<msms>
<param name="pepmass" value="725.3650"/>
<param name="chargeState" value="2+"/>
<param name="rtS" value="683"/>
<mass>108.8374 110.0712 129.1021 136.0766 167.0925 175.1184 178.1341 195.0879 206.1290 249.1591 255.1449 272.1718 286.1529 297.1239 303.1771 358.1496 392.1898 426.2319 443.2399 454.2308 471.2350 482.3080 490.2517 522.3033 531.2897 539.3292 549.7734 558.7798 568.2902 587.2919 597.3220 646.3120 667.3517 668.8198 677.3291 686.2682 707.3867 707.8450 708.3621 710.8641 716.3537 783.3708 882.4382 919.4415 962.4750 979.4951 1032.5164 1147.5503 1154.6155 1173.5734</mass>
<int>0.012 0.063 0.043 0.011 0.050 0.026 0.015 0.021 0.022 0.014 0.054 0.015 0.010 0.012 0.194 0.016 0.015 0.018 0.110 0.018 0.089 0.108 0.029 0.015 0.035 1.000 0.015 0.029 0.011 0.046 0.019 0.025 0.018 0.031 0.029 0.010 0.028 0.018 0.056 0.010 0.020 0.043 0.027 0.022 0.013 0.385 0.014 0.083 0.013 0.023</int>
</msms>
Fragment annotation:
175.1184  y1 +R
303.1771  y2 +Q
531.2897  y4 +ID
646.3120  y5 +D
783.3708  y6 +H
392.1898  y6²⁺
882.4382  y7 +V
979.4951  y8 +P
490.2517  y8²⁺
558.7798  y9²⁺ +H
1173.5734  y10 +G
587.2919  y10²⁺
668.8198  y11²⁺ +Y
471.2350  b4
568.2902  b5 +P
667.3517  b6 +V
919.4415  b8 +HD
1032.5164  b9 +I
1147.5503  b10 +D
286.1529  y2-NH3
962.4750  y8-NH3
549.7734  y9-H2O²⁺
249.1591  a2
443.2399  a4
716.3537  prec-H2O²⁺
167.0925  int GH-CO
195.0879  int GH
358.1496  int YGH
110.0712  H immonium
136.0766  Y immonium
Possible peptides:
1. LYGHPVHDIDQR (confidence 99%)
Modified residues: none; Molecular formula: C64H96N20O19; Monoisotopic mass: 1448.7161 Da; Explained intensity: 50%; Cleavages seen: 11 of 11; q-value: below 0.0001

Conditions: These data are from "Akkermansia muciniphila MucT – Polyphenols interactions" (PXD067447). Species sampled: Akkermansia muciniphila ATCC BAA-835. The sample: strain: MucT (ATCC BAA-835); material: cells; medium: basal medium; treatment: vehicle control; time: 21 h. Proteolysis: trypsin. The instrument in this experiment was Orbitrap Exploris 480; ions were fragmented by HCD.